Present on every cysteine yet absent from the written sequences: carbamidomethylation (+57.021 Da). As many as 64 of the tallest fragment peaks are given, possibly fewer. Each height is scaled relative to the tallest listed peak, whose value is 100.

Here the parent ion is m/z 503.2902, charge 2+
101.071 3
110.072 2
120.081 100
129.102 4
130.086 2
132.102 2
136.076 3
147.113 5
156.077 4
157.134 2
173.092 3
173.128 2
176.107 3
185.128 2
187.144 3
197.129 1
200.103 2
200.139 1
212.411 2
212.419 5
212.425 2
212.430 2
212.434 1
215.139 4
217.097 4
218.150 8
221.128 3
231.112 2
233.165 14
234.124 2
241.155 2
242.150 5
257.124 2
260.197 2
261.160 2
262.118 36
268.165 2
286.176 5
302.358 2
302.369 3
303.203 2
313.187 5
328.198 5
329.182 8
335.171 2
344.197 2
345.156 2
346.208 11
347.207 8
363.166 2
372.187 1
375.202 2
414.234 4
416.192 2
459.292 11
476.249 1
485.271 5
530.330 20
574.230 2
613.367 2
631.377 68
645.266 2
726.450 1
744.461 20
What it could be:
  GGFITAIQAK - 99%
Mods: none | Calculated mass: 1004.5655 Da | Mass error: +0.4 ppm | Bonds covered: 7 of 9 | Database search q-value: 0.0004 | Precursor neutral mass: 1004.566 Da | Order taken from the database: G1-F3
Annotated peaks: imm. Q (101.071), imm. F (120.081), y1-H2O (129.102), y1-NH3 (130.086), y1 (147.113), internal AI-CO (157.134), internal TA (173.092), internal AI (185.128), internal IT-CO (187.144), internal IT-H2O (197.129), internal QA (200.103), y2-H2O (200.139), internal IT (215.139), y2 (218.150), internal FI-CO (233.165), a3 (234.124), internal IQ (242.150), internal FI (261.160), b3 (262.118), internal ITA-H2O (268.165), internal ITA (286.176), internal AIQ (313.187), y3-H2O (328.198), y3-NH3 (329.182), y3 (346.208), a4 (347.207), b4 (375.202), internal TAIQ (414.234), y4 (459.292), b5 (476.249), y5 (530.330), y6-H2O (613.367), y6 (631.377), y7-H2O (726.450), y7 (744.461)

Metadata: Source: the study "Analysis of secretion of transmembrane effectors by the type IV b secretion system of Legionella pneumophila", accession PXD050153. The sample was prepared from Legionella pneumophila. For digestion, trypsin was used. Peptides were fragmented with HCD and the spectra were recorded on Q Exactive.